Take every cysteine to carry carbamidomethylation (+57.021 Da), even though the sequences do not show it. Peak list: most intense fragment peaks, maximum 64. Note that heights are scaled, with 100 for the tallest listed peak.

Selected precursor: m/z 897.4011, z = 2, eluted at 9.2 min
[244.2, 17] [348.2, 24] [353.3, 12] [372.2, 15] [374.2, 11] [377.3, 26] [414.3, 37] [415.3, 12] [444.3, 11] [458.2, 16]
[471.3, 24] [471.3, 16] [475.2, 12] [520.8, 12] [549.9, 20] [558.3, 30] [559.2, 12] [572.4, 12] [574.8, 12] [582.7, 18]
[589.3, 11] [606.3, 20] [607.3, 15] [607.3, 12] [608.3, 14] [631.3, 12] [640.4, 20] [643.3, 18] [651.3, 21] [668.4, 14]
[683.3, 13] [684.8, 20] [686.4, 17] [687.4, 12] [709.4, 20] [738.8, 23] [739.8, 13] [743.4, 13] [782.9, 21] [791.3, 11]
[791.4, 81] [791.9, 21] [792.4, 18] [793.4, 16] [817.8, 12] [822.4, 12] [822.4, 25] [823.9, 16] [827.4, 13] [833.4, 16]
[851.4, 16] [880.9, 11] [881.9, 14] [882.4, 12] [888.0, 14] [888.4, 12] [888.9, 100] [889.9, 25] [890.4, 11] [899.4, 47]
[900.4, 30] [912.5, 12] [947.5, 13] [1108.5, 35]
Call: LVSNGSQN(deam)GNSEDNMVK (0.80); alternatively LVSNGSQNGN(deam)SEDNMVK (0.15)
The doubt is over which residue is modified.
Protein match: Transcriptional regulatory protein RCO1 (RCO1, Q04779); Protein positions: 577-593
Marked peaks (first sequence): {"y3": 377.3, "b4": 414.3, "b4 M+1": 415.3, "b5": 471.3, "b6": 558.3, "b6 M+1": 559.2, "y5-NH3": 589.3, "y5": 606.3, "b7-H2O": 668.4, "b7": 686.4, "y15++": 791.4, "y7": 822.4, "prec-H2O++": 888.4, "y10": 1108.5}

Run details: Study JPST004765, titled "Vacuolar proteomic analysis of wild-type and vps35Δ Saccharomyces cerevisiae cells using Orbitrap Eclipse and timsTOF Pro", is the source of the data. Biological source: Saccharomyces cerevisiae. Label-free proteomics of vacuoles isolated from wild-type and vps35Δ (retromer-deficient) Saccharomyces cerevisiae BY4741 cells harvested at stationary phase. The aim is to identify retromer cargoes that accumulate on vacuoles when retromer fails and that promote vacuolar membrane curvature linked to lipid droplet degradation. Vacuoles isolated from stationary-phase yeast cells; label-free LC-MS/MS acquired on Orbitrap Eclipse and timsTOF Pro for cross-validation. Cleaved with trypsin. Low-resolution MS/MS; allow 0.5 m/z on fragment masses.